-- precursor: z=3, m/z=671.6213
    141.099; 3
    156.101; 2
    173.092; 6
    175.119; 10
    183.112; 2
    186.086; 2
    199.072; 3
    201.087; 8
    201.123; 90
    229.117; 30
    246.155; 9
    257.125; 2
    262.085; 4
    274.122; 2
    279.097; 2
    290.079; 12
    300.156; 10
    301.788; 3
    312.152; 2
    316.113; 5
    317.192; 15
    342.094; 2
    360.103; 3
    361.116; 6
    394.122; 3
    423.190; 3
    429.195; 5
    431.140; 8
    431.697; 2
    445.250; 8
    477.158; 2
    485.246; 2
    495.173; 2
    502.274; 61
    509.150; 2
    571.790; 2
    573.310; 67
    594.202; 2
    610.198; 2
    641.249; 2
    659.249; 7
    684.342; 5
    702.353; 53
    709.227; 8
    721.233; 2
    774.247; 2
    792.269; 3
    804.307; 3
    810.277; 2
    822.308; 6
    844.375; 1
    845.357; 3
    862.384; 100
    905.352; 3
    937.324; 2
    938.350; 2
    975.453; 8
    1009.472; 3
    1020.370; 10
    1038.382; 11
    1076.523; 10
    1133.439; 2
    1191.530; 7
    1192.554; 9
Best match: DIAEDDYDTLC(cam)EAGQAAR 99%
Chemical formula: C81H125N23O35S | Calculated mass: 2011.8429 Da | Precursor error: -0.4 ppm | Share of listed intensity explained: 91% | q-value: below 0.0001 | Neutral mass: 2011.842 Da | Order taken from the database: D1-I2
Annotated peaks:
    141.099; 3 [unknown]
    156.101; 2 [unknown]
    173.092; 6 [internal AE-CO]
    175.119; 10 [y1]
    183.112; 2 [unknown]
    186.086; 2 [internal GQ]
    199.072; 3 [unknown]
    201.087; 8 [internal AE]
    201.123; 90 [a2]
    229.117; 30 [b2]
    246.155; 9 [y2]
    257.125; 2 [internal AGQ]
    262.085; 4 [internal C(cam)E-CO]
    274.122; 2 [internal LC(cam)]
    279.097; 2 [internal DY]
    290.079; 12 [internal C(cam)E]
    300.156; 10 [b3]
    301.788; 3 [unknown]
    312.152; 2 [unknown]
    316.113; 5 [internal AED]
    317.192; 15 [y3]
    342.094; 2 [internal EDD-H2O]
    360.103; 3 [internal EDD]
    361.116; 6 [internal C(cam)EA]
    394.122; 3 [internal DDY]
    423.190; 3 [y8-NH3++]
    429.195; 5 [b4]
    431.140; 8 [internal AEDD]
    431.697; 2 [y8++]
    445.250; 8 [y4]
    477.158; 2 [unknown]
    485.246; 2 [y5-NH3]
    495.173; 2 [internal DYDT]
    502.274; 61 [y5]
    509.150; 2 [internal DDYD]
    571.790; 2 [unknown]
    573.310; 67 [y6]
    594.202; 2 [unknown]
    610.198; 2 [unknown]
    641.249; 2 [b6-H2O]
    659.249; 7 [b6]
    684.342; 5 [y7-H2O]
    702.353; 53 [y7]
    709.227; 8 [unknown]
    721.233; 2 [unknown]
    774.247; 2 [unknown]
    792.269; 3 [unknown]
    804.307; 3 [b7-H2O]
    810.277; 2 [unknown]
    822.308; 6 [b7]
    844.375; 1 [y8-H2O]
    845.357; 3 [y8-NH3]
    862.384; 100 [y8]
    905.352; 3 [unknown]
    937.324; 2 [b8]
    938.350; 2 [unknown]
    975.453; 8 [y9]
    1009.472; 3 [unknown]
    1020.370; 10 [b9-H2O]
    1038.382; 11 [b9]
    1076.523; 10 [y10]
    1133.439; 2 [unknown]
    1191.530; 7 [y11]
    1192.554; 9 [unknown]

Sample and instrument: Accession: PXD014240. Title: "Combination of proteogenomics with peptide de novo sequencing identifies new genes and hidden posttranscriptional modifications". Origin (species): Sordaria macrospora. Experimental condition: strain: R19027 (wild type); genotype: wild type; genome: PRJNA391581; material: mycelium; time: 7 days; medium: BMM liquid medium; method: trypsin digestion, pH 8. Peptides were produced with trypsin as the protease.